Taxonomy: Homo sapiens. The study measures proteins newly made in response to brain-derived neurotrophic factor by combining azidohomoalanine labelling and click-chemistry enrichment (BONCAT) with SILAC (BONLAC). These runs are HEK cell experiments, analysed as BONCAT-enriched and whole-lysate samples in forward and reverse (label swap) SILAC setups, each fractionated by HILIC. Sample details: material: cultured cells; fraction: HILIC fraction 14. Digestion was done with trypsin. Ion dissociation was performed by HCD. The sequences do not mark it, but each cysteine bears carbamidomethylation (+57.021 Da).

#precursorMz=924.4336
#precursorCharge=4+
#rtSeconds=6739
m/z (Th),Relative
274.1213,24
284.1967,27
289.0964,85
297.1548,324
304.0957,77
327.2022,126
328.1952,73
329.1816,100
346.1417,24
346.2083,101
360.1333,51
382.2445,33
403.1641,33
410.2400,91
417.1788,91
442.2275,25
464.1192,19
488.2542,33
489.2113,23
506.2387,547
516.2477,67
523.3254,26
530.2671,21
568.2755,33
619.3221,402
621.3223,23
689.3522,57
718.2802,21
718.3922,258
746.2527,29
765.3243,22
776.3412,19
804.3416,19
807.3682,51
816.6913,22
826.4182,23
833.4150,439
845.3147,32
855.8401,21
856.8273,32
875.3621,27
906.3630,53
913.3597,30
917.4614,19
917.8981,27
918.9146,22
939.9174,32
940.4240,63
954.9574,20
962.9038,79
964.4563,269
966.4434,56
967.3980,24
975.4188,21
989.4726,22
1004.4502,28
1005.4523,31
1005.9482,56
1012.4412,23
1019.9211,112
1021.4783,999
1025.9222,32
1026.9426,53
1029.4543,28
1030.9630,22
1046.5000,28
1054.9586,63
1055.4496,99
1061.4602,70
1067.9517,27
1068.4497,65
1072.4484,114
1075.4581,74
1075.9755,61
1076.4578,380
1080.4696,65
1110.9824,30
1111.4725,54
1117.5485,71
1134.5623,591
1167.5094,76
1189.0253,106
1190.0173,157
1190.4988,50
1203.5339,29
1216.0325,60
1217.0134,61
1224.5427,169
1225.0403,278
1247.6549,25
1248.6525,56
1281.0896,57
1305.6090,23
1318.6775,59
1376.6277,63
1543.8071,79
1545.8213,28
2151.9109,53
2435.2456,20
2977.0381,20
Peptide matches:
  (+43.01)-AIVDCGFEHPSEVQHECIPQAILGMDVLCQAK | 0.99
Mods: carbamylation on the N-terminus | Monoisotopic mass: 3693.7048 Da | Matched intensity: 74% | Neutral mass: 3693.705 Da | Order not shown by the fragments: A1-V3, C5-H9, P10-E16, P19-Q20, Q30-K32
Peaks accounted for: 346.2083 y3; 506.2387 y4; 619.3221 y5; 718.3922 y6; 833.4150 y7; 964.4563 y8; 1021.4783 y9; 1134.5623 y10; 1247.6549 y11; 1318.6775 y12; 1543.8071 y14; 327.2022 b3; 442.2275 b4; 1072.4484 b9; 939.9174 b16 2+; 1019.9211 b17 2+; 2151.9109 b18; 1076.4578 b18 2+; 1189.0253 b20 2+; 1224.5427 b21 2+; 816.6913 b21 3+; 1281.0896 b22 2+; 328.1952 y3-H2O; 329.1816 y3-NH3; 489.2113 y4-NH3; 1004.4502 y9-NH3; 1117.5485 y10-NH3; 1067.9517 b18-NH3 2+; 1216.0325 b21-NH3 2+; 274.1213 int CI; 284.1967 int ILG; 289.0964 int CQ; 297.1548 int PQA; 304.0957 int GMD; 346.1417 int MDV; 360.1333 int CQA; 403.1641 int ECI; 410.2400 int IPQA; 417.1788 int LGMD; 523.3254 int PQAIL; 940.4240 b16 2+ 13C; 1005.4523 y9-NH3 13C; 1068.4497 b18-NH3 2+ 13C; 1225.0403 b21 2+ 13C